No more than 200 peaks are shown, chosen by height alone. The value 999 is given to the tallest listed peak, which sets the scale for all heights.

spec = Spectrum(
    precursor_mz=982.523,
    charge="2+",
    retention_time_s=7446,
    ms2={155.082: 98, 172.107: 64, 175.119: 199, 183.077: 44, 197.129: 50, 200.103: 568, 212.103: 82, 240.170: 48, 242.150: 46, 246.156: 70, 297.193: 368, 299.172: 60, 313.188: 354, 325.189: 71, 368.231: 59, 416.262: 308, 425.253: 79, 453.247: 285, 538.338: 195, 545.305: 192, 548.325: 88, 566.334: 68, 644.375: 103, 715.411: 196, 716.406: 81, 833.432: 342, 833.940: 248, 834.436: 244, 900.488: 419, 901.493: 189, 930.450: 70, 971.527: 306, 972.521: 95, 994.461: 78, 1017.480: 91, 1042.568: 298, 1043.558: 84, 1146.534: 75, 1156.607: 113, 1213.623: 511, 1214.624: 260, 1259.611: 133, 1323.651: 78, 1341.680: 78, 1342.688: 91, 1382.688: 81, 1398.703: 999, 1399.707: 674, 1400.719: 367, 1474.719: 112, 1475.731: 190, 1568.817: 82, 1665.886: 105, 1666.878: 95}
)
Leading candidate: GAIGPGIGQGNAAGQAVEGIAR
Confidence in the match: 99%
Other candidates: n/a
Formula: C82H138N28O28
Share of listed intensity explained: 81%
Bond coverage: 17 of 21
Fragment matches:
1398.703,y_15
1399.707,y_15 M+1
200.103,int. QA
1213.623,y_13
900.488,y_9
1400.719,y_15 M+2
833.432,y_18++
416.262,y_4
971.527,y_10
1042.568,y_11
453.247,b_6
1214.624,y_13 M+1
833.940,y_18++ M+1
834.436,y_18++ M+2
175.119,y_1
715.411,y_7
538.338,a_7
545.305,y_5
901.493,y_9 M+1
1156.607,y_12
1665.886,y_18
644.375,y_6
155.082,int. GP
972.521,y_10 M+1
1666.878,y_18 M+1
1342.688,y_14 M+1
548.325,b_7-H2O
212.103,int. GPG
1568.817,y_17
425.253,a_6
1341.680,y_14
325.189,int. IGPG
246.156,y_2
566.334,b_7
172.107,int. QA-CO
299.172,b_4
242.150,b_3

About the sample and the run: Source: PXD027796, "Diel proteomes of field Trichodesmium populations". Field populations of the nitrogen-fixing cyanobacterium Trichodesmium were sampled over a diel cycle in the subtropical Atlantic to follow day-night oscillations of the proteome. Colonies were collected in biological triplicate at several time points, and the study asks how photosynthesis and nitrogen fixation can occur together during the day. Experimental condition: organism: Trichodesmium; material: colonies of mixed morphology; setting: open ocean surface, subtropical Atlantic; extract: SDS protein extract, tryptic digest. Protease used: trypsin. Spectrometer: Q Exactive HF.